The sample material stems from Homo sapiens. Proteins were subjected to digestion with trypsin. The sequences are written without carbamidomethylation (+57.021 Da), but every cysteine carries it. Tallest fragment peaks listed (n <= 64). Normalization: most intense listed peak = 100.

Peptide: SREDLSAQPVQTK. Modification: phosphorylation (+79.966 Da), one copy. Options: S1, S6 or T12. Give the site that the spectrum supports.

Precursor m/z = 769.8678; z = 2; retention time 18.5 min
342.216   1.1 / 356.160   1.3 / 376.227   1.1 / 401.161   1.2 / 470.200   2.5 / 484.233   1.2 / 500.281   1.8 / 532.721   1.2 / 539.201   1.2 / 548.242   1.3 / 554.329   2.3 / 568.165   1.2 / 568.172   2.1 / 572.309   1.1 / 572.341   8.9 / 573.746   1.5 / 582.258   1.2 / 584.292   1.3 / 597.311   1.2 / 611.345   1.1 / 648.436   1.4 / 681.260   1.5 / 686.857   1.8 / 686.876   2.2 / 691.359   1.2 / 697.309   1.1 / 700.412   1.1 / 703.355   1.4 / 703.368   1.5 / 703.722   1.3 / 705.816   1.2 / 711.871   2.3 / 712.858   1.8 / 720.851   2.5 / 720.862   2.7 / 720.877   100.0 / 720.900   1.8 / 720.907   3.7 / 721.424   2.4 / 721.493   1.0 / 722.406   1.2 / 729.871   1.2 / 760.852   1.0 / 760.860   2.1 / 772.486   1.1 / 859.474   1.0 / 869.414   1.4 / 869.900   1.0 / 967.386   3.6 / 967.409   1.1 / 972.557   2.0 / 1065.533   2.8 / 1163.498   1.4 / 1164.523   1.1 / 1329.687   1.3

A fit to b4+ at 568.172 and b5+ at 681.260 is obtained with S1 and not with S6. The observation of b4+ at 568.172, y5+ at 572.341 and b8+ at 967.386 is consistent with S1 and inconsistent with T12. S1 carries the modification: S[Phospho]REDLSAQPVQTK.

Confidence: confident, 99%
Annotated peaks:
720.877	parent-H3PO4++
572.341	y5+
967.386	b8+
1065.533	b10-H3PO4+
470.200	b4-H3PO4+
554.329	y5-H2O+
760.860	parent-H2O++
568.172	b4+
681.260	b5+
573.746	b10-NH3++
869.414	b8-H3PO4+
1163.498	b10+
582.258	b10++
532.721	b9++
700.412	y6+